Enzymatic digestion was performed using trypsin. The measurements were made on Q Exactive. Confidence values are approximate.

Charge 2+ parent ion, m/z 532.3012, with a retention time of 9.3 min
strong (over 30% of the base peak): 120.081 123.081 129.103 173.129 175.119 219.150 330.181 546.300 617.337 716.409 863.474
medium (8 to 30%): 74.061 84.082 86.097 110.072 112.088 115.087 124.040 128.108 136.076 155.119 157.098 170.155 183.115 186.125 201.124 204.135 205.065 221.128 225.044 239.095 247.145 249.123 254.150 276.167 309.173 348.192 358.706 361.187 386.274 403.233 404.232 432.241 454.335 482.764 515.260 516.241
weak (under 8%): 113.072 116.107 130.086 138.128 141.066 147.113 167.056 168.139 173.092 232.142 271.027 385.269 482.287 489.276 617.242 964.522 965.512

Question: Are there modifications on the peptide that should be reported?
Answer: None.

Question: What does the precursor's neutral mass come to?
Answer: Subtract 1.00728 from the m/z and multiply the result by 2: 1062.588 Da.

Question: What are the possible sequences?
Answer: VTFVAGKGER (prob. 99%)

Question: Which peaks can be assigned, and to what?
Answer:
74.061 → imm T
84.082 → imm K-NH3
112.088 → imm R-NH3
120.081 → imm F
173.129 → a(2)
175.119 → y(1)
183.115 → b(2)-H2O
186.125 → int(GK)
201.124 → b(2)
219.150 → int(FV-CO)
221.128 → int(TF-CO)
247.145 → int(FV)
249.123 → int(TF)
309.173 → y(6)^2
330.181 → b(3)-H2O
348.192 → b(3)
358.706 → y(7)^2
361.187 → y(3)
432.241 → y(8)^2
482.764 → y(9)^2
489.276 → y(4)
546.300 → y(5)
617.337 → y(6)
716.409 → y(7)
863.474 → y(8)
964.522 → y(9)

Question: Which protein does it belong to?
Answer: Penicillin-binding protein activator LpoB (NITMOv2_3177, A0A0K2GF46), residues 110 to 119.